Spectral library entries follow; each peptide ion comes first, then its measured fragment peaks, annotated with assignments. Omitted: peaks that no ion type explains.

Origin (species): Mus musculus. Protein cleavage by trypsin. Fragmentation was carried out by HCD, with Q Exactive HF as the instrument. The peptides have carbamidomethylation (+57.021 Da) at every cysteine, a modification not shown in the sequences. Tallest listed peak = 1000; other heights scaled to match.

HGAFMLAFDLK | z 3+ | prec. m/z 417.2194
147.113=268 <y1>
157.134=63 <internal LA-CO>
185.129=58 <internal LA>
191.118=146 <internal AF-CO>
195.088=238 <b2>
219.113=115 <internal AF>
235.108=27 <internal FD-CO>
242.187=72 <y2-H2O>
243.171=15 <y2-NH3>
248.115=181 <b3-H2O>
260.197=613 <y2>
263.103=153 <internal FD>
266.125=408 <b3>
276.134=53 <internal GAF>
297.169=18 <y5^2+>
334.140=505 <internal AFD>
357.213=31 <y3-H2O>
375.224=218 <y3>
376.187=26 <internal FDL>
385.199=280 <a4>
395.184=25 <b4-H2O>
407.176=15 <internal GAFM>
413.194=1000 <b4>
419.228=40 <y7^2+>
447.225=116 <internal LAFD>
504.283=17 <y4-H2O>
516.240=202 <a5>
522.293=349 <y4>
526.227=32 <b5-H2O>
544.234=835 <b5>
593.330=625 <y5>
629.323=51 <a6>
639.310=16 <b6-H2O>
657.318=179 <b6>
700.364=16 <a7>
706.415=215 <y6>
728.354=21 <b7>
Reliability: secure, 99%

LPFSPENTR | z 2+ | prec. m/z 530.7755
158.093=10 <y1-NH3>
175.119=60 <y1>
183.149=232 <a2>
207.113=45 <internal FS-CO>
211.144=188 <b2>
217.134=414 <internal PF-CO>
235.108=38 <internal FS>
245.129=290 <internal PF>
276.167=19 <y2>
308.656=139 <y5^2+>
314.151=36 <internal PFS-H2O>
332.161=205 <internal PFS>
340.202=25 <b3-H2O>
343.167=90 <y6-H2O^2+>
352.173=37 <y6^2+>
358.212=29 <b3>
390.210=73 <y3>
416.701=20 <y7-H2O^2+>
417.250=29 <a4>
427.234=18 <b4-H2O>
442.194=11 <internal PENT>
445.245=44 <b4>
465.228=101 <y8-H2O^2+>
474.233=410 <y8^2+>
519.252=49 <y4>
521.770=12 <parent-H2O^2+>
599.277=39 <y5-NH3>
616.305=792 <y5>
685.327=48 <y6-H2O>
686.313=28 <y6-NH3>
703.338=1000 <y6>
832.398=38 <y7-H2O>
833.387=24 <y7-NH3>
850.406=948 <y7>
947.459=232 <y8>
Reliability: secure, 99%

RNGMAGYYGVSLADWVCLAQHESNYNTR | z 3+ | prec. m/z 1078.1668
159.092=823 <imm. W>
175.119=185 <y1>
274.122=180 <internal CL>
345.159=118 <internal CLA>
387.188=144 <internal SLAD>
390.210=164 <y3>
510.729=391 <y8^2+>
530.253=115 <b5>
553.276=142 <y4>
565.753=133 <y9-H2O^2+>
566.249=169 <y9-NH3^2+>
569.760=160 <b11-H2O^2+>
610.279=208 <y10^2+>
626.303=120 <b12-H2O^2+>
666.822=125 <y11^2+>
667.318=284 <y5>
728.341=223 <b14^2+>
746.836=355 <y12^2+>
750.335=241 <b7>
754.350=718 <y6>
796.368=147 <y13^2+>
821.381=221 <b15^2+>
883.393=801 <y7>
889.408=419 <y14^2+>
913.400=295 <b8>
946.923=122 <y15^2+>
970.424=239 <b9>
1020.451=999 <y8>
1069.490=421 <b10>
1070.493=436 <b10 isotope>
1072.491=610 <parent-NH3^3+>
1131.480=178 <y9-NH3>
1138.510=121 <b11-H2O>
1148.507=679 <y9>
1156.523=155 <b11>
1157.524=156 <b11 isotope>
1219.548=733 <y10>
1269.606=181 <b12>
1332.630=276 <y11>
1340.642=299 <b13>
1455.671=1000 <b14>
1492.661=705 <y12>
1591.729=267 <y13>
1641.760=132 <b15>
1642.759=179 <b15 isotope>
1740.820=263 <b16>
1892.840=121 <y15>
2213.024=131 <b20>
Reliability: secure, 99%

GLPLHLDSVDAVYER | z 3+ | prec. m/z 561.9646
143.118=1000 <a2>
159.077=74 <internal DA-CO>
171.113=223 <b2>
175.119=320 <y1>
183.149=109 <internal LP-CO>
187.072=62 <internal DA>
211.144=58 <internal LP>
223.155=78 <internal LH-CO>
251.150=223 <internal LH>
293.114=41 <internal YE>
304.161=59 <y2>
348.203=212 <internal PLH>
366.177=69 <internal HLD>
450.198=82 <y3-NH3>
461.287=106 <internal LPLH>
467.226=863 <y3>
566.294=482 <y4>
576.316=168 <internal PLHLD>
631.394=42 <b6>
637.331=421 <y5>
652.319=280 <y11^2+>
663.349=192 <internal PLHLDS>
708.859=40 <y12^2+>
752.358=631 <y6>
757.382=174 <y13^2+>
815.443=47 <b8-H2O>
833.450=69 <b8>
851.430=56 <y7>
938.456=172 <y8>
1047.546=77 <b10>
1053.486=313 <y9>
1118.589=75 <b11>
1166.567=320 <y10>
1303.635=72 <y11>
Reliability: secure, 99%

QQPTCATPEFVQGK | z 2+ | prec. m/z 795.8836
147.113=61 <y1>
171.113=73 <internal PT-CO>
199.108=178 <internal PT>
204.135=207 <y2>
226.119=44 <internal QP>
229.129=97 <a2>
239.114=370 <b2-H2O>
240.098=329 <b2-NH3>
257.125=360 <b2>
314.182=135 <y3-H2O>
315.167=145 <y3-NH3>
332.193=244 <y3>
333.123=97 <internal TCA>
341.127=88 <internal PTC-H2O>
359.138=76 <internal PTC>
374.170=88 <internal PEF>
430.175=99 <internal PTCA>
431.261=141 <y4>
437.217=64 <b4-H2O>
438.198=65 <b4-NH3>
473.240=60 <internal PEFV>
531.224=133 <internal PTCAT>
578.330=108 <y5>
601.297=118 <internal PEFVQ>
658.818=65 <y12-H2O^2+>
667.824=320 <y12^2+>
769.328=87 <b7-H2O>
786.879=286 <parent-H2O^2+>
804.426=1000 <y7>
905.475=393 <y8>
976.510=247 <y9>
995.419=78 <b9-H2O>
1136.543=254 <y10>
1142.490=80 <b10-H2O>
1237.587=119 <y11>
1316.622=57 <y12-H2O>
1334.644=875 <y12>
Reliability: secure, 99%

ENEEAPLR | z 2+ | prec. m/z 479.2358
175.119=303 <y1>
183.150=56 <internal PL-CO>
211.144=33 <internal PL>
216.098=51 <a2>
226.083=291 <b2-H2O>
227.067=53 <b2-NH3>
241.082=81 <internal EE-H2O>
244.093=95 <b2>
259.093=52 <internal EE>
288.203=68 <y2>
355.125=143 <b3-H2O>
356.109=26 <b3-NH3>
367.245=38 <y3-H2O>
368.230=127 <y3-NH3>
373.136=29 <b3>
385.256=1000 <y3>
439.266=35 <y4-NH3>
456.293=873 <y4>
484.168=40 <b4-H2O>
567.326=101 <y5-H2O>
585.336=490 <y5>
696.369=108 <y6-H2O>
714.379=389 <y6>
828.424=49 <y7>
Reliability: secure, 99%